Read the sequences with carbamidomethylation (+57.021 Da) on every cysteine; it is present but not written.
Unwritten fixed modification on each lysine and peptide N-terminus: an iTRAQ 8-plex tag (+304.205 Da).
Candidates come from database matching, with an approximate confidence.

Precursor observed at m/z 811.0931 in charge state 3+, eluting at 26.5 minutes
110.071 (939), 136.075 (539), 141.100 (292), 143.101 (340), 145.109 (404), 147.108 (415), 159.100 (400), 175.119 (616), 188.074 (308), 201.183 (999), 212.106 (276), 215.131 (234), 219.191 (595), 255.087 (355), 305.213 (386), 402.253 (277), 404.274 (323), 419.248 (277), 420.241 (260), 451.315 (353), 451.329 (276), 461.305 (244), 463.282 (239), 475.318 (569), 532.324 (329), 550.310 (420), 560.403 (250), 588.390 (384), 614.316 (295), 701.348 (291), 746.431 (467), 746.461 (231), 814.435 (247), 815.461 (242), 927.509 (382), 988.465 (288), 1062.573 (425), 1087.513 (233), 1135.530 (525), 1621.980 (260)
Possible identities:
1. SASPVMQGASNGLILSPDQVR, 0.99
Mods: only the fixed ones
Elemental formula: C96[13C]7H175N30[15N]O34S
Theoretical neutral mass: 2430.2844 Da
Share of listed intensity explained: 27%
Bond coverage: 10 of 20
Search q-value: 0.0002
Neutral mass: 2430.257 Da
Order taken from the database: S1-A2, P4-V5, M6-G8, A9-L13, P17-D18, Q19-V20
Peaks accounted for:
110.071 939 ?
136.075 539 ?
141.100 292 ?
143.101 340 ?
145.109 404 ?
147.108 415 ?
159.100 400 ?
175.119 616 y1
188.074 308 ?
201.183 999 ?
212.106 276 ?
215.131 234 ?
219.191 595 ?
255.087 355 ?
305.213 386 cleaved tag
402.253 277 y3
404.274 323 ?
419.248 277 ?
420.241 260 ?
451.315 353 ?
451.329 276 ?
461.305 244 ?
463.282 239 b2
475.318 569 ?
532.324 329 ?
550.310 420 b3
560.403 250 ?
588.390 384 ?
614.316 295 y5
701.348 291 y6
746.431 467 b5
746.461 231 ?
814.435 247 y7
815.461 242 ?
927.509 382 y8
988.465 288 ?
1062.573 425 b8
1087.513 233 ?
1135.530 525 ?
1621.980 260 ?

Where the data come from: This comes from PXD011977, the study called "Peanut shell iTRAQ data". Biological source: Arachis hypogaea. Experimental condition: run type: fraction series; material: shell; extract: high-pH reversed-phase peptide fraction; itraq channels: mixed treatment conditions. Enzyme: trypsin. The mass spectrometer was TripleTOF 5600.